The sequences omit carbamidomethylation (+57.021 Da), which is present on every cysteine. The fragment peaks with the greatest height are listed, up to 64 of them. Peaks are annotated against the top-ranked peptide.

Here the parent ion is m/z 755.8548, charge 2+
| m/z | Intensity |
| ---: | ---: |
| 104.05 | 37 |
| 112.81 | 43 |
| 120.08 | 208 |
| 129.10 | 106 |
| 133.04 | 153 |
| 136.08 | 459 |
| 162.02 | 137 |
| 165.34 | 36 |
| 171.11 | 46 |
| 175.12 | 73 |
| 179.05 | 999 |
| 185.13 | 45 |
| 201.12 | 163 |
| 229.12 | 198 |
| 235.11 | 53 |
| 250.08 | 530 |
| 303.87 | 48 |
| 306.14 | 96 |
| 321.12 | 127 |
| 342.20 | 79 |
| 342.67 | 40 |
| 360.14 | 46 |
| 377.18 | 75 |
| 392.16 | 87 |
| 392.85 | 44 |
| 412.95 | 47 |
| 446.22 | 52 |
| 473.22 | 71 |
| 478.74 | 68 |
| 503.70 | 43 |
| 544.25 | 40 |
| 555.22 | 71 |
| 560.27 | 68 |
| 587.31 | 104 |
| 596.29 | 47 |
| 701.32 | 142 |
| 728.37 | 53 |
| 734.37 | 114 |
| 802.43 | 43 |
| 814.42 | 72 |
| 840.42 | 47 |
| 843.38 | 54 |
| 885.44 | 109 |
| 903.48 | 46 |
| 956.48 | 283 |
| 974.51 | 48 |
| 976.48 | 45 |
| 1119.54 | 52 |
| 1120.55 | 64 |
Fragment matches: 179.05 (y1); 250.08 (y2); 321.12 (y3); 392.16 (y4); 555.22 (y5); 229.12 (b2); 342.20 (b3); 701.32 (b6); 814.42 (b7); 885.44 (b8); 956.48 (b9); 1119.54 (b10); 201.12 (a2); 185.13 (internal AL); 235.11 (internal AY); 306.14 (internal AAY); 377.18 (internal AAYA); 473.22 (internal LCQA); 133.04 (Imm-C(cam)); 136.08 (Imm-Y); 1120.55 (b10 isotope)
Proposed peptide: DILCQALAAYAAAC, very strong, 99%
Calculated mass: 1509.6956 Da
Precursor error: -0.4 ppm
Intensity explained: 69%
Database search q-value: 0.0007
Neutral mass: 1509.695 Da
Specificity: one end was not made by the enzyme
Order taken from the database: D1-I2, C4-A6

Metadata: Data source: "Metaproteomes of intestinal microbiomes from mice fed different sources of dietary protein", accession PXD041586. Experimental condition: strain: C57BL/6J; material: feces; treatment: 20% casein protein diet. Digestion of the proteins employed trypsin. Setup: Q Exactive HF, HCD.